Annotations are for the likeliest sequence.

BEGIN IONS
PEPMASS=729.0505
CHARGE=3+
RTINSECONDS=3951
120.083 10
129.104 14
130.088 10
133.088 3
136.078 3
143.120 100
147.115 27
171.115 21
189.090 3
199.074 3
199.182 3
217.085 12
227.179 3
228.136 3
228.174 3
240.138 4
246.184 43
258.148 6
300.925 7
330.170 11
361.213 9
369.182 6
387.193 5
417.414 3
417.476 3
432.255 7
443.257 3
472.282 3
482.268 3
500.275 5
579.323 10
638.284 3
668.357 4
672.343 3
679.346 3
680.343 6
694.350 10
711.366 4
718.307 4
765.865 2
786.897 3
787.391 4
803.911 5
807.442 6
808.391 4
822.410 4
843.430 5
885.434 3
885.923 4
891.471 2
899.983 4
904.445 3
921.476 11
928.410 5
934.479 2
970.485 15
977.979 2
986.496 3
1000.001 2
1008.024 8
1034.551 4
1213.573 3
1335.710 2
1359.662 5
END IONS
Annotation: none
Sequence: unassigned
Neutral mass: 2184.130 Da

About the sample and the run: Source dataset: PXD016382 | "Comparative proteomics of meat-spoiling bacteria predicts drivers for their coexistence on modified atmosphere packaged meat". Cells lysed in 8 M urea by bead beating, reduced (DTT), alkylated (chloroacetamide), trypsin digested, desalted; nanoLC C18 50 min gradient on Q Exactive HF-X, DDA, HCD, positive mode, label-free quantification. Proteolysis: trypsin. The measurements used Q Exactive HF-X as the mass spectrometer and HCD for fragmentation.